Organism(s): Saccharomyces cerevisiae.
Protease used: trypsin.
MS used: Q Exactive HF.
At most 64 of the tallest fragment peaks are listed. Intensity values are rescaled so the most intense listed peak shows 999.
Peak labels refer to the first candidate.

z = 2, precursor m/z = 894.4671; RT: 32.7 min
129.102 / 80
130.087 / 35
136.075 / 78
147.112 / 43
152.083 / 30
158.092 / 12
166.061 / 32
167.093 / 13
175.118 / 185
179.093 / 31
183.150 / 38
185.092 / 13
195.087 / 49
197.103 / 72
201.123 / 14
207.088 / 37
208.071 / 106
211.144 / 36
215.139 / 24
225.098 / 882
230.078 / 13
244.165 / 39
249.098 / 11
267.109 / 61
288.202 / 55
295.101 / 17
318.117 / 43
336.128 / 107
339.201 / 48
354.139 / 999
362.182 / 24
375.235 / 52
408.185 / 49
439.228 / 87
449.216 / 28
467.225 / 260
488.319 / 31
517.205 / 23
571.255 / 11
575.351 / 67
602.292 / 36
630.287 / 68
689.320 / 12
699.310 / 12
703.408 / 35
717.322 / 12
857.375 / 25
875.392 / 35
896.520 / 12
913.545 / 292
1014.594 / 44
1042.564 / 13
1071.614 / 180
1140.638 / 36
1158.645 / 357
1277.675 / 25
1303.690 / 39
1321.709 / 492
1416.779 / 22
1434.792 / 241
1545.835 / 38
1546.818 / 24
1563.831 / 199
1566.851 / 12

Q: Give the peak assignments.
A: 175.118: y1 +R, 288.202: y2 +L, 375.235: y3 +S, 488.319: y4 +I, 575.351: y5 +S, 703.408: y6 +Q, 913.545: y8 +PI, 1014.594: y9 +T, 1071.614: y10 +G, 1158.645: y11 +S, 1321.709: y12 +Y, 1434.792: y13 +I, 1563.831: y14 +E, 225.098: b2 +SH, 354.139: b3 +E, 467.225: b4 +I, 630.287: b5 +Y, 717.322: b6 +S, 875.392: b8 +GT, 158.092: y1-17, 896.520: y8-17, 1140.638: y11-18, 1303.690: y12-18, 1416.779: y13-18, 1545.835: y14-18, 1546.818: y14-17, 207.088: b2-18, 336.128: b3-18, 449.216: b4-18, 699.310: b6-18, 857.375: b8-18, 197.103: a2, 439.228: a4, 602.292: a5, 689.320: a6, 183.150: int(PI-28), 201.123: int(SI), 211.144: int(PI), 249.098: int(HE-18), 267.109: int(HE), 339.201: int(PIQ), 136.075: imm. Y

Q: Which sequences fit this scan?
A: SHEIYSGTPIQSISLR
How sure: 99%